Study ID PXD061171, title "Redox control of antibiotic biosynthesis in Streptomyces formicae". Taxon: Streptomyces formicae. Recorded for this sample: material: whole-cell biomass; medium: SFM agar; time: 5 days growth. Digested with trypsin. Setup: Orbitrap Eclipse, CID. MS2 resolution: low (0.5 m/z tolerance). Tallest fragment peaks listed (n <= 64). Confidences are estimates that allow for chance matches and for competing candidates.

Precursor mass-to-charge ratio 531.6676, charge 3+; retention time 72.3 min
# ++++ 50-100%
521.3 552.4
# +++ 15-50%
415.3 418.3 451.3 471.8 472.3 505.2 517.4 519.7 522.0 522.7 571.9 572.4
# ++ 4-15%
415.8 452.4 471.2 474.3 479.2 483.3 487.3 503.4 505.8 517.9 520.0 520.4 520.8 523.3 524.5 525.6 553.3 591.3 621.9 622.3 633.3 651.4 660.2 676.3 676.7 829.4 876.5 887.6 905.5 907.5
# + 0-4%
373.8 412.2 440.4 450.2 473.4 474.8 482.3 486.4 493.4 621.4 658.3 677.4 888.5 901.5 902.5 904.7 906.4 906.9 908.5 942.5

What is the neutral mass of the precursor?
First m/z − 1.00728, then × 3: 1591.981 Da.

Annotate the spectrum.
y1 +K(+304.21): 451.3
y2 +T: 552.4
y3 +V: 651.4
b6: 829.4
b7 +L: 942.5
b7++: 471.8
b8++ +V: 521.3
b9++ +T: 571.9
b6++ or b2-H2O: 415.3
y1 M+1: 452.4
y2 M+1: 553.3

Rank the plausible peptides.
  (+304.21)-GAGPELLVTK(+304.21) | 0.99

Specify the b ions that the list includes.
b6, b7, b8 and b9.

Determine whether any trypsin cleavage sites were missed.
There are none.

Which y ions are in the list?
y1, y2 and y3.